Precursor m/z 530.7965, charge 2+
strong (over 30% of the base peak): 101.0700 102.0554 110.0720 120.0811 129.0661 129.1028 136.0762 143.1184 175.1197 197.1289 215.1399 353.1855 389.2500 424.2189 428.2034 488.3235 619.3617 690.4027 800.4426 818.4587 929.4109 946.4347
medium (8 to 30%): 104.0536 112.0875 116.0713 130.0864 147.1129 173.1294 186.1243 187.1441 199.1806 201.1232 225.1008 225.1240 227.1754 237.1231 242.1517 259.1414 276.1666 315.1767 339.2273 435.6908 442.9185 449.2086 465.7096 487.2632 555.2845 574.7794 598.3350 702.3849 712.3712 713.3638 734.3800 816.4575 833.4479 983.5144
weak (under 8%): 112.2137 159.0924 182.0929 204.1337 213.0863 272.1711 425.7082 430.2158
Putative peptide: EIQAMVITR
Reliability: 99%
Next best: none found
Bond coverage: 7 of 8
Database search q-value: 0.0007
Protein: Uncharacterized protein (FUT82_10095, A0AAE6M742)
Location: 152-160
Neutral mass: 1059.578 Da
Residues whose order the peaks leave open: E1-I2
Matched peaks: 175.1197 y1, 276.1666 y2, 389.2500 y3, 488.3235 y4, 619.3617 y5, 690.4027 y6, 818.4587 y7, 259.1414 y2-NH3, 800.4426 y7-H2O, 225.1240 b2-H2O, 353.1855 b3-H2O, 424.2189 b4-H2O, 102.0554 a1, 215.1399 a2, 242.1517 IQ internal, 430.2158 QAMV internal, 101.0700 imm(Q), 104.0536 imm(M), 112.0875 imm(R-NH3)

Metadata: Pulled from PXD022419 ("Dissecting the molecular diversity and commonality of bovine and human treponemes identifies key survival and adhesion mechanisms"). Conditions of this sample: material: cell pellet. Digest: trypsin. MS/MS acquired on Q Exactive.